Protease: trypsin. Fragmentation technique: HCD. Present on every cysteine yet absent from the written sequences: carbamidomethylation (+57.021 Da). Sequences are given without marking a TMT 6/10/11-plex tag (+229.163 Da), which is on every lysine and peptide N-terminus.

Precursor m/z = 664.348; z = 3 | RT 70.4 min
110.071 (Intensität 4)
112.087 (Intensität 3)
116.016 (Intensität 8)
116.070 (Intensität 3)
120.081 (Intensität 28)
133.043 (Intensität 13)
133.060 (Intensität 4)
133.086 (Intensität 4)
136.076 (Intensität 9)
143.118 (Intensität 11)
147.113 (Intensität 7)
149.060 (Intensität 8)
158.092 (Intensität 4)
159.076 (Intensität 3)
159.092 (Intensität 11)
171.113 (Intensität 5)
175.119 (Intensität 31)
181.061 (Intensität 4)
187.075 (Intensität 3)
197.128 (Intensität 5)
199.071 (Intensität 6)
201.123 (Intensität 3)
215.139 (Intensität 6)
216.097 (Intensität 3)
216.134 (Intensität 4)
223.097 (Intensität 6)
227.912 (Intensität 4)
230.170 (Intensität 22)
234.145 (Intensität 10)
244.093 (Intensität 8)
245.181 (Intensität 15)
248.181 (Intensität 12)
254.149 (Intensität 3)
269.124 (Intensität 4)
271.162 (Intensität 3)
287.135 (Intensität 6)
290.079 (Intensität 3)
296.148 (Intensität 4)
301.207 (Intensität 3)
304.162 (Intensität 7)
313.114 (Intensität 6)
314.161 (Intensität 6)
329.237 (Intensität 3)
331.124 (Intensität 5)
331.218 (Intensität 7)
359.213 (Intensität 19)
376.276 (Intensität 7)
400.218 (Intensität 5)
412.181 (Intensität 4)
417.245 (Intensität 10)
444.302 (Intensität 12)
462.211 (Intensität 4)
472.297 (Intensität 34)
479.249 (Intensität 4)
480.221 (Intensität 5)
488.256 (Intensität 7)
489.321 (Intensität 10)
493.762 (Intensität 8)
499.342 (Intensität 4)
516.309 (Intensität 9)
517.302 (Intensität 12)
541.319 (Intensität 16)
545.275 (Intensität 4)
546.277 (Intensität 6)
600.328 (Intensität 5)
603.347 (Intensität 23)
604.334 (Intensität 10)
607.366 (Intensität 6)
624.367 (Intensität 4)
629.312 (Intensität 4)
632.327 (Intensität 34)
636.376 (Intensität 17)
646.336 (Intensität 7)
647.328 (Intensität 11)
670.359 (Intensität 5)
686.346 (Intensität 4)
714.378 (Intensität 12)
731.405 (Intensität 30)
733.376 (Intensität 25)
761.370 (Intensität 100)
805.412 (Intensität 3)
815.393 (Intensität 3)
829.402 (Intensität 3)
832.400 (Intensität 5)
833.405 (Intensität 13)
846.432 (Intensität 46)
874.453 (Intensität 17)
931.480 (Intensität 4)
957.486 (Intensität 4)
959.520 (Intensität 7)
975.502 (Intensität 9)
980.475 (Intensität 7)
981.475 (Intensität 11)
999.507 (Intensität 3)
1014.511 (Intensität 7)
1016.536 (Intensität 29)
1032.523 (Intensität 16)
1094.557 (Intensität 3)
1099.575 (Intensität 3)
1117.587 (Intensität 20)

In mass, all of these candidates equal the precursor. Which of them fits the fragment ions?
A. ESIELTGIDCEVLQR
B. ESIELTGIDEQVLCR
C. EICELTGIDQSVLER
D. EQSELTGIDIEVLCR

(C)
b and y ion matches: 5 for A, 5 for B, 17 for C and 2 for D.

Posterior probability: 99%
Peak assignments:
* 112.087 = imm(R-NH3)
* 133.043 = imm(C(cam))
* 143.118 = int. GI-CO
* 158.092 = y1-NH3
* 159.076 = int. TG
* 171.113 = int. GI
* 175.119 = y1
* 197.128 = int. LT-H2O
* 215.139 = int. LT
* 216.097 = int. QS
* 230.170 = tag ion
* 244.093 = int. DQ
* 287.135 = y2-NH3
* 290.079 = int. CE
* 304.162 = y2
* 313.114 = int. DQS-H2O
* 331.124 = int. DQS
* 331.218 = a1
* 359.213 = b1
* 400.218 = y3-NH3
* 417.245 = y3
* 444.302 = a2
* 472.297 = b2
* 516.309 = y4
* 603.347 = y5
* 604.334 = a3
* 632.327 = b3
* 714.378 = y6-NH3
* 731.405 = y6
* 733.376 = a4
* 761.370 = b4
* 829.402 = y7-NH3
* 846.432 = y7
* 874.453 = b5
* 957.486 = b6-H2O
* 959.520 = y8
* 975.502 = b6
* 999.507 = y9-NH3
* 1014.511 = b7-H2O
* 1016.536 = y9
* 1032.523 = b7
* 1099.575 = y10-H2O
* 1117.587 = y10